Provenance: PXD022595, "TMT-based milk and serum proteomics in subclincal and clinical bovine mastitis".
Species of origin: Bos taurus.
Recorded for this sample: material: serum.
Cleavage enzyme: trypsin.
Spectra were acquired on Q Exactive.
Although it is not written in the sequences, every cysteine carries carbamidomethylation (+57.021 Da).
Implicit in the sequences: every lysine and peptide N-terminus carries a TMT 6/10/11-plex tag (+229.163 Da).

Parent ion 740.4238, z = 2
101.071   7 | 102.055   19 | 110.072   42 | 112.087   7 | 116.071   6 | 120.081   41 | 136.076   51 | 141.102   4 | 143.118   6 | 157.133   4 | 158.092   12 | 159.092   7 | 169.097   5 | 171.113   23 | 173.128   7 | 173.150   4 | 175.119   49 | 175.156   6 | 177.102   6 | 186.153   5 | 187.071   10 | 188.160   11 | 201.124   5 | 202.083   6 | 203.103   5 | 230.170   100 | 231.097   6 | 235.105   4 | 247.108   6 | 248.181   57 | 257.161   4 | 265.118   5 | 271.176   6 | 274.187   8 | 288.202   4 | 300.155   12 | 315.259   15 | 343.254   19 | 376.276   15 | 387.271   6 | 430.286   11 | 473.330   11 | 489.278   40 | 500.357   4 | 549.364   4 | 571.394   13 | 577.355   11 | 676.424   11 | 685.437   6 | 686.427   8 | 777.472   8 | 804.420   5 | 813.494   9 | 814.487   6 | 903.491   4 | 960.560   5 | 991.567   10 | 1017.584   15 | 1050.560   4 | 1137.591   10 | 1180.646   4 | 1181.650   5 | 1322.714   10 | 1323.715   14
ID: LSFVTVDSNLR (99%)
Modified residues: only the fixed ones | Formula: C63[13C]4H111N16[15N]O20 | Calculated mass: 1478.8296 Da | Mass error: +2.3 ppm | Bonds covered: 8 of 10 | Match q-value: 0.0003 | Source protein: Alpha-2-macroglobulin (A2M, Q7SIH1) | Measured neutral mass: 1478.833 Da | Order not shown by the fragments: V6-D7, S8-N9
Marked peaks: {"112.087": "Imm-R-NH3", "120.081": "Imm-F", "158.092": "y1-NH3", "175.119": "y1", "230.170": "intact tag", "271.176": "y2-NH3", "288.202": "y2", "315.259": "a1", "343.254": "b1", "430.286": "b2", "489.278": "y4", "549.364": "a3", "577.355": "b3", "676.424": "b4", "777.472": "b5", "804.420": "y7", "903.491": "y8", "991.567": "b7", "1050.560": "y9", "1137.591": "y10"}